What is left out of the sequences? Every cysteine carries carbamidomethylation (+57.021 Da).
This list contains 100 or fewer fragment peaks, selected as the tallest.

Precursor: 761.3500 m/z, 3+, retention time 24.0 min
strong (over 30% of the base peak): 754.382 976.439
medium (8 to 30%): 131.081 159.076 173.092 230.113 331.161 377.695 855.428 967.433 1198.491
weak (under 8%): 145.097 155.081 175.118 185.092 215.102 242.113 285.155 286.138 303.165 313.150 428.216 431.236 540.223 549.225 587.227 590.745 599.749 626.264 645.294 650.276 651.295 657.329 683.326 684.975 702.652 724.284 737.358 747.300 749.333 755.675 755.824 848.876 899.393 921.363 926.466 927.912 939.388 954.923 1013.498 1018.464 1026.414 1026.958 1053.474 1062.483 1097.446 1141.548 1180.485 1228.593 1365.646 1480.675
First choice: SAATPGTSEDHSQSATPPEQQR
Probability: 99%
Lower-ranked matches: none
Molecular formula: C91H144N30O39
Mass error: +3.3 ppm
Cleavages seen: 17 of 21
From protein: Homeobox protein Hox-C4 (HOXC4, P09017)
Position in protein: 236-257
Peak identities:
| m/z | ion |
|---|---|
| 976.439 | y18^2+ |
| 754.382 | y6 |
| 230.113 | b3 |
| 331.161 | b4 |
| 159.076 | b2 |
| 377.695 | y6^2+ |
| 967.433 | y18-H2O^2+ |
| 855.428 | y7 |
| 131.081 | a2 |
| 173.092 | int AT |
| 313.150 | b4-H2O |
| 1013.498 | y9 |
| 657.329 | y5 |
| 927.912 | y17^2+ |
| 1026.958 | y19^2+ |
| 926.466 | y8 |
| 1062.483 | y20^2+ |
| 1228.593 | y11 |
| 587.227 | int PGTSED |
| 1365.646 | y12 |
| 684.975 | y19^3+ |
| 755.675 | parent-NH3^3+ |
| 145.097 | int AT-CO |
| 431.236 | y3 |
| 303.165 | a4 |
| 683.326 | y12^2+ |
| 1053.474 | y20-H2O^2+ |
| 899.393 | y16^2+ |
| 848.876 | y15^2+ |
| 755.824 | b16-H2O^2+ |
| 737.358 | y6-NH3 |
| 1141.548 | y10 |
| 428.216 | b5 |
| 626.264 | b13-H2O^2+ |
| 155.081 | int PG |
| 175.118 | y1 |
| 1480.675 | y13 |

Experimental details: Origin (species): Homo sapiens. Fragmentation used: HCD.